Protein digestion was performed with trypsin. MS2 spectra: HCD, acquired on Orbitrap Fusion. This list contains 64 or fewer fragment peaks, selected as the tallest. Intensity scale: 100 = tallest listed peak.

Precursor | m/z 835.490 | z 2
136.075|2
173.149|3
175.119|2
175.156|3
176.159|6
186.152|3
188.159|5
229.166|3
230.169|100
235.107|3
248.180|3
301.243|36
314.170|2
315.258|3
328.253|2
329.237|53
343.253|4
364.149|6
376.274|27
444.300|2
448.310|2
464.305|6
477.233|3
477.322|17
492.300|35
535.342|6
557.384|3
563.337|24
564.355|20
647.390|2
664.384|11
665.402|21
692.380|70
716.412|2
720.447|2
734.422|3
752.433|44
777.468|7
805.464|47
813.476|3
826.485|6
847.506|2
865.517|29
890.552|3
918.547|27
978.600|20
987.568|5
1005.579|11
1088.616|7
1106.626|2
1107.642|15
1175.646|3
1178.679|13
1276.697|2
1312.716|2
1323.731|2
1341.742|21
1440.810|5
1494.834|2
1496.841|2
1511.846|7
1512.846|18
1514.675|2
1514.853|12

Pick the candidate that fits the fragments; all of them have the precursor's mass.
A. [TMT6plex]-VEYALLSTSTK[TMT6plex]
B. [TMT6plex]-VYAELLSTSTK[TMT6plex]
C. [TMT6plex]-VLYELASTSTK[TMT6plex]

B. Matches among the b and y ions: 14 for A, 18 for B and 12 for C.

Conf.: high
Fragment matches: 136.075 [immonium Y], 230.169 [cleaved tag], 235.107 [int(YA)], 301.243 [a1], 314.170 [int(AEL)], 329.237 [b1], 364.149 [int(YAE)], 376.274 [y1], 464.305 [a2], 477.233 [int(YAEL)], 477.322 [y2], 492.300 [b2], 535.342 [a3], 563.337 [b3], 564.355 [y3], 647.390 [y4-H2O], 664.384 [a4], 665.402 [y4], 692.380 [b4], 734.422 [y5-H2O], 752.433 [y5], 777.468 [a5], 805.464 [b5], 826.485 [p-H2O^2], 847.506 [y6-H2O], 865.517 [y6], 890.552 [a6], 918.547 [b6], 978.600 [y7], 987.568 [b7-H2O], 1005.579 [b7], 1088.616 [b8-H2O], 1106.626 [b8], 1107.642 [y8], 1175.646 [b9-H2O], 1178.679 [y9], 1276.697 [b10-H2O], 1323.731 [y10-H2O], 1341.742 [y10]